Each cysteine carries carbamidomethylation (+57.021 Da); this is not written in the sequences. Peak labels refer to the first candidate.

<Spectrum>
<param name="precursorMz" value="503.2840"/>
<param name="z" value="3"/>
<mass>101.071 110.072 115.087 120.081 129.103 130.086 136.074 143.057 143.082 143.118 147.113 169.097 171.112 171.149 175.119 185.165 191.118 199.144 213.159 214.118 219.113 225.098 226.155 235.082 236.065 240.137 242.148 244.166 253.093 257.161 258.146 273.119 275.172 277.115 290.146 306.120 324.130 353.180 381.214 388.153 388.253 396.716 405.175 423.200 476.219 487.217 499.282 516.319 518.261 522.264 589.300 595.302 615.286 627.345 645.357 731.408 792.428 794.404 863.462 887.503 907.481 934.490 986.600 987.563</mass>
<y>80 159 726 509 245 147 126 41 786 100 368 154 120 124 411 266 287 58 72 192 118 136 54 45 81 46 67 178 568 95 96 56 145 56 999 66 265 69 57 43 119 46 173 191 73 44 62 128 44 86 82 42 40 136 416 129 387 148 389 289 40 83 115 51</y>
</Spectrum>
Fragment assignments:
| m/z | ion |
|---|---|
| 110.072 | Imm-H |
| 129.103 | y1-H2O |
| 130.086 | y1-NH3 |
| 136.074 | Imm-Y |
| 147.113 | y1 |
| 225.098 | a2 |
| 226.155 | y2-H2O |
| 235.082 | b2-H2O |
| 244.166 | y2 |
| 253.093 | b2 |
| 306.120 | b3-H2O |
| 324.130 | b3 |
| 423.200 | b4 |
| 522.264 | b5 |
| 731.408 | y6 |
| 887.503 | y8 |
Peptide call: DHAVVVGVYRPAPK
Conf.: very high
Formula: C69H110N20O18
Precursor mass error: -0.3 ppm
Cleavages seen: 8 of 13
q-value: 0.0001
Source protein: RCG32973 (Fbll1, A6HDI9)
Protein positions: 307-320
Species: Rattus norvegicus
Stretches of unproven order: D1-H2, G7-V8, Y9-A12

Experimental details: Taxonomy: Rattus norvegicus. Recorded for this sample: material: primary hippocampal neurons, immunoprecipitate; time: 10 days in vitro. For digestion, trypsin was used. Instrument | Q Exactive HF-X. These are deconvoluted peaks, so an ion of higher charge, the precursor included, can appear at its 1+ m/z.